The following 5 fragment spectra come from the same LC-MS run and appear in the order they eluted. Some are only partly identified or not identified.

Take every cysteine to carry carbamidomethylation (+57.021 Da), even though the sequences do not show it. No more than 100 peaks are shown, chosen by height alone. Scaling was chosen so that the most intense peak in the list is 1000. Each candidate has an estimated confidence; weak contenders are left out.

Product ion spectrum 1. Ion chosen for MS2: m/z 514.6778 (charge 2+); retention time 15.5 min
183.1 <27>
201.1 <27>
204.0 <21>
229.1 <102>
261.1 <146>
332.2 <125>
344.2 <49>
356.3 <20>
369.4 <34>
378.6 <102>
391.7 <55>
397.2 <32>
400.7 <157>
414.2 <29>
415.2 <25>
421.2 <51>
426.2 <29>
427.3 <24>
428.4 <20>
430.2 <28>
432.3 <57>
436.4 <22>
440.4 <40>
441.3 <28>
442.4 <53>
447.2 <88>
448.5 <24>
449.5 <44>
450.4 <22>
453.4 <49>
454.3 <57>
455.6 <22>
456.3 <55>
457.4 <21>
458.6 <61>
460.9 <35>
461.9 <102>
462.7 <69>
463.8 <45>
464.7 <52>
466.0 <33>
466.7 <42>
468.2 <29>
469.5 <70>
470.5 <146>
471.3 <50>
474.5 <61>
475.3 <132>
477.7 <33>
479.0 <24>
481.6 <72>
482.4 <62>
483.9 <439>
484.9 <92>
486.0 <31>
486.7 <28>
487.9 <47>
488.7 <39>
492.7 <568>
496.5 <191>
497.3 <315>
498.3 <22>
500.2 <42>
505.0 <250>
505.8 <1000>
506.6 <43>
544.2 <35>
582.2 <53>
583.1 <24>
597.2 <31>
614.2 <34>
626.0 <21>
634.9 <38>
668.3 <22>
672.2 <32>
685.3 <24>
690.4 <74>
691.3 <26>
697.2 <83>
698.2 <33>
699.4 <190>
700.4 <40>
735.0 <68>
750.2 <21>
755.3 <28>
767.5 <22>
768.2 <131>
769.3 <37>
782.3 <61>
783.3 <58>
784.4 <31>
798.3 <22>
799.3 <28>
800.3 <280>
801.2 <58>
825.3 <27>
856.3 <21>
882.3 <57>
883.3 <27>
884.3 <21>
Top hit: LDDANDAGGK with an iron(III) ion in place of three protons (+52.911 Da) (unlocalised)
Match confidence: 0.90
Alternative assignments: none
Taxon: Homo sapiens
Measured neutral mass: 1027.341 Da
Explained peaks: 204.0 = y2 | 261.1 = y3 | 332.2 = y4 | 500.2 = y5 | 614.2 = y6 | 685.3 = y7 | 800.3 = y8 | 400.7 = y8^2+ | 229.1 = b2 | 344.2 = b3 | 697.2 = b6 | 768.2 = b7 | 882.3 = b9 | 597.2 = y6-NH3 | 397.2 = b4-H2O | 750.2 = b7-H2O | 201.1 = a2 | 505.8 = prec-H2O^2+ | 698.2 = b6 isotope | 769.3 = b7 isotope | 801.2 = y8 isotope | 883.3 = b9 isotope

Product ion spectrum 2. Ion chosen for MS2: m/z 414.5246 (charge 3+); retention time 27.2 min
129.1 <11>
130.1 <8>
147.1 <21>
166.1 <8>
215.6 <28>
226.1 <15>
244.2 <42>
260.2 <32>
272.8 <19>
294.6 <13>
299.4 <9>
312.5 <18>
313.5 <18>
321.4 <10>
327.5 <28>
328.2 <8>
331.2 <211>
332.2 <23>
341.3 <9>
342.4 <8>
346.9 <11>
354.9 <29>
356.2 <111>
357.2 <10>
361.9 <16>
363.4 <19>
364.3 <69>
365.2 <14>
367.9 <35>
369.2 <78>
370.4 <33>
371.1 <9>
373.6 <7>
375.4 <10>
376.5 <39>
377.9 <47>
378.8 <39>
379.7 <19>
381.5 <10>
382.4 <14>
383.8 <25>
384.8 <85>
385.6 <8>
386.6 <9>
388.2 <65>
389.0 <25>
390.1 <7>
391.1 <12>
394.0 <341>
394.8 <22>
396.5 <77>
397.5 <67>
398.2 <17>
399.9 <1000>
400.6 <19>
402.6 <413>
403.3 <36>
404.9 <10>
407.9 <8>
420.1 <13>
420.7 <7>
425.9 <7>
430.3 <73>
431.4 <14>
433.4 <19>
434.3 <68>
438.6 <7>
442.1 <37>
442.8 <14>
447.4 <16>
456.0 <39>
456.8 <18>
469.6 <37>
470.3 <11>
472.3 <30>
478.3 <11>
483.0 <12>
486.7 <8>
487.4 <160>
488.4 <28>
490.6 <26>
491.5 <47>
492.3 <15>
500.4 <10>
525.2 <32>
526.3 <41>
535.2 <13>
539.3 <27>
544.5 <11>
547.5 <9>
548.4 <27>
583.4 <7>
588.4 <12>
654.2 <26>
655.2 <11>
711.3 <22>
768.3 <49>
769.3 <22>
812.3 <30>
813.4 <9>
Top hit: DKLDETGVALK with an iron(III) ion in place of three protons (+52.911 Da); the site is not settled
Match confidence: 0.90
Alternative assignments: none
Taxon: Homo sapiens
Measured neutral mass: 1240.552 Da
Explained peaks: 147.1 = y1 | 260.2 = y2 | 331.2 = y3 | 430.3 = y4 | 487.4 = y5 | 525.2 = b4 | 654.2 = b5 | 812.3 = b7 | 548.4 = b10^2+ | 431.4 = y4 isotope | 488.4 = y5 isotope | 655.2 = b5 isotope | 813.4 = b7 isotope

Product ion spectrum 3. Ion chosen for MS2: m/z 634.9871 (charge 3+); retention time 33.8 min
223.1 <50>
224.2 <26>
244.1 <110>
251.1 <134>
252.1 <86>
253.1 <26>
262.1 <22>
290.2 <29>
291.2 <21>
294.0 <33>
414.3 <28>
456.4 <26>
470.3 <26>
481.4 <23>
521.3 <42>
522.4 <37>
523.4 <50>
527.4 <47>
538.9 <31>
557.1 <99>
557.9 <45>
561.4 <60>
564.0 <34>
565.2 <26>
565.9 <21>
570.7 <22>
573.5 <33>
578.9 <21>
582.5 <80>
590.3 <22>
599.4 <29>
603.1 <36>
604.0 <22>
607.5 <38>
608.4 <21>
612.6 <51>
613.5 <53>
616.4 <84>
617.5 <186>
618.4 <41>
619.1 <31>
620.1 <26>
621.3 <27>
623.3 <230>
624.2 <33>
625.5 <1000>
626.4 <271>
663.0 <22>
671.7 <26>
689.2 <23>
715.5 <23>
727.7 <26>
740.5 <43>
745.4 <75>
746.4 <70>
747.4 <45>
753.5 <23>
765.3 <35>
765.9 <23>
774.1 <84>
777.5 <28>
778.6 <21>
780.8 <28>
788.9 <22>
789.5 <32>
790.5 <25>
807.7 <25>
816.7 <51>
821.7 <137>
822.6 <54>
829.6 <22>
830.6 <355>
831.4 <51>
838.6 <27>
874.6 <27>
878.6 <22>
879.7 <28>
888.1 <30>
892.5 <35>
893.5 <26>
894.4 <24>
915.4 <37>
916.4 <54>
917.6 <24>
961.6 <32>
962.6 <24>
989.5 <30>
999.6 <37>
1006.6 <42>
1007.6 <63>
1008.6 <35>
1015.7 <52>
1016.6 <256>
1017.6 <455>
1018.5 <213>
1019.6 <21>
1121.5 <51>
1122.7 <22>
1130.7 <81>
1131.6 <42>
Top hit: KVVEAVNSDS[Dehydrated]DSEFGIPK
Match confidence: 0.35
Alternative assignments: KVVEAVNSD[Dehydrated]SDSEFGIPK (confidence 0.20); KVVEAVNSDSD[Dehydrated]SEFGIPK (confidence 0.20); KVVEAVNS[Dehydrated]DSDSEFGIPK (confidence 0.05)
Too few site-determining ions to place the modification firmly.
Taxon: Homo sapiens
Measured neutral mass: 1901.939 Da
Explained peaks for the leading candidate: 244.1 = y2 | 561.4 = y5 | 777.5 = y7 | 892.5 = y8 | 961.6 = y9 | 582.5 = y11^2+ | 456.4 = b4 | 527.4 = b5 | 740.5 = b7 | 774.1 = b15^2+ | 830.6 = b16^2+ | 962.6 = y9 isotope

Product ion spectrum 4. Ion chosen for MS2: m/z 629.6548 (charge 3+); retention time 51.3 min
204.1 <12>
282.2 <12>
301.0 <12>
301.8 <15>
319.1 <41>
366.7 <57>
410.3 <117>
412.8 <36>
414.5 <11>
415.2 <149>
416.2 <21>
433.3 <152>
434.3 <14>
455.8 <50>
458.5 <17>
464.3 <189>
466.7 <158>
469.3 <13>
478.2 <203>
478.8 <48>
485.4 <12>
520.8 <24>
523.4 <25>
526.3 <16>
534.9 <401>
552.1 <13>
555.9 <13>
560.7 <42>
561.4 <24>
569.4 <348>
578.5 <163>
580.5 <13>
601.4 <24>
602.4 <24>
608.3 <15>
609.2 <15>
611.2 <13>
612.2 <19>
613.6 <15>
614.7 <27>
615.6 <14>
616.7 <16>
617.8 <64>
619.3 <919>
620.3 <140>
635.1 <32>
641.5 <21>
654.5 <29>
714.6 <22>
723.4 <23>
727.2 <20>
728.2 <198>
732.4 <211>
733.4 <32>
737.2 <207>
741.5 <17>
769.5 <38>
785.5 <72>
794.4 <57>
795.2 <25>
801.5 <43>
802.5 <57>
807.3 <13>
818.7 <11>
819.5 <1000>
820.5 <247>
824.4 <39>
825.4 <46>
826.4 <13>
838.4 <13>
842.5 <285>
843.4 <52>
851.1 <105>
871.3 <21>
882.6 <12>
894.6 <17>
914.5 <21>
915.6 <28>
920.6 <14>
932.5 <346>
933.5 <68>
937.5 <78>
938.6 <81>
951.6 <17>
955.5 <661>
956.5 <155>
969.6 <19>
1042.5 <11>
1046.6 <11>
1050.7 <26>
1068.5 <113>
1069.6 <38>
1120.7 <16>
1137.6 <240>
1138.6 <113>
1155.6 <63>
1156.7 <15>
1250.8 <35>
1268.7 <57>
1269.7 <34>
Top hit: VSIDPESNIISIWNN[Deamidated]GK
Match confidence: 0.90
Alternative assignments: VSIDPESNIISIWN[Deamidated]NGK (confidence 0.05)
Too few site-determining ions to place the modification firmly.
Molecular formula: C83H131N21O29
Monoisotopic mass: 1885.9422 Da
Precursor mass error: +0.2 ppm
Taxon: Homo sapiens
Measured neutral mass: 1885.943 Da
Explained peaks for the leading candidate: 319.1 = y3 | 433.3 = y4 | 619.3 = y5 | 732.4 = y6 | 819.5 = y7 | 410.3 = y7^2+ | 932.5 = y8 | 466.7 = y8^2+ | 523.4 = y9^2+ | 737.2 = y13^2+ | 794.4 = y14^2+ | 851.1 = y15^2+ | 415.2 = b4 | 955.5 = b9 | 478.2 = b9^2+ | 1068.5 = b10 | 534.9 = b10^2+ | 1155.6 = b11 | 578.5 = b11^2+ | 1268.7 = b12 | 635.1 = b12^2+ | 601.4 = y5-H2O | 914.5 = y8-H2O | 824.4 = b8-H2O | 825.4 = b8-NH3 | 412.8 = b8-H2O^2+ | 937.5 = b9-H2O | 1137.6 = b11-H2O | 569.4 = b11-H2O^2+ | 728.2 = b13^2+ or y13-H2O^2+ | 842.5 = b8 or b15^2+ | 434.3 = y4 isotope | 620.3 = y5 isotope | 733.4 = y6 isotope | 820.5 = y7 isotope | 826.4 = b8-NH3 isotope | 933.5 = y8 isotope | 956.5 = b9 isotope | 1069.6 = b10 isotope | 1138.6 = b11-H2O isotope | 1156.7 = b11 isotope | 1269.7 = b12 isotope

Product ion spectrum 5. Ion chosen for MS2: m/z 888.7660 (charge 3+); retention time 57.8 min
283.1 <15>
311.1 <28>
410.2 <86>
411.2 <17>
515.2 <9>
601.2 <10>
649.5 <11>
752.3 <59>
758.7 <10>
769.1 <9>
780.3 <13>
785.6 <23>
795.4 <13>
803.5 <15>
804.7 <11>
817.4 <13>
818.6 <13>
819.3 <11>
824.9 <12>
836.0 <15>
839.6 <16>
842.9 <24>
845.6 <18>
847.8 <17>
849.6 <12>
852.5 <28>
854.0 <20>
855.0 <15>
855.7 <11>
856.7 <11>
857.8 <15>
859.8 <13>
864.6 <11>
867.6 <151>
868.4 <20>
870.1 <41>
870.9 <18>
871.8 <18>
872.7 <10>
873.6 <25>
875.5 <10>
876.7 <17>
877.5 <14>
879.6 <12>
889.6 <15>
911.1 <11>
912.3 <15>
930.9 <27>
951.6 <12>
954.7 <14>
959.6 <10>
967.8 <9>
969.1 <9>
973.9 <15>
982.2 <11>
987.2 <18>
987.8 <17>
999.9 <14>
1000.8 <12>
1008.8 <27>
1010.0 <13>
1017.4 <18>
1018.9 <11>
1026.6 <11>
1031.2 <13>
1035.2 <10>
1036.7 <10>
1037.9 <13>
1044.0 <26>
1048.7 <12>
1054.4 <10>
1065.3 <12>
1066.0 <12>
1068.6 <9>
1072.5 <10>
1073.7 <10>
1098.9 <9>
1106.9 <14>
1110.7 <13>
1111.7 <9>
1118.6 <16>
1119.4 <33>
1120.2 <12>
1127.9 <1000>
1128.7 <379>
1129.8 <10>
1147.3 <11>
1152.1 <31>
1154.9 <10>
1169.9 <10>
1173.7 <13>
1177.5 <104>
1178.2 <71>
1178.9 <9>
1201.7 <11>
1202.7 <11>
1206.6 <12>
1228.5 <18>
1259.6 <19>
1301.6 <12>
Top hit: M[Oxidation]YVPALIFGQLLTSSN[Deamidated]YDDDEKK
Match confidence: 0.50
Alternative assignments: M[Oxidation]YVPALIFGQ[Deamidated]LLTSSNYDDDEKK (confidence 0.25); M[Oxidation]YVPALIFGQLLTSSNYDDDEKK picked at isotope +1 (confidence 0.05)
Taxon: Homo sapiens
Measured neutral mass: 2663.276 Da
Explained peaks for the leading candidate: 930.9 = y16^2+ | 1044.0 = y18^2+ | 1127.9 = y20^2+ | 1177.5 = y21^2+ | 785.6 = y21^3+ | 311.1 = b2 | 410.2 = b3 | 411.2 = b3 isotope

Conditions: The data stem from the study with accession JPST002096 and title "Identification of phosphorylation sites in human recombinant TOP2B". The sample analysed here came from Homo sapiens. The study asks how ERK1 and ERK2 regulate TOP2B during immediate early gene transcription. Recombinant deubiquitinated human TOP2B purified from HEK293 cells was phosphorylated in vitro by ERK1 or ERK2 forms, or given kinase storage buffer only, and the TOP2B gel band was analysed to map phosphorylation sites. The sample: strain: HEK293 (protein source); material: recombinant deubiquitinated TOP2B protein, gel band; treatment: ERK2 kinase; method: nano C18 LC-MS/MS, LTQ-Orbitrap Velos Pro, CID top-10. Proteins were proteolysed with trypsin. Precursors were fragmented using CID. MS2 resolution: low (0.5 m/z tolerance).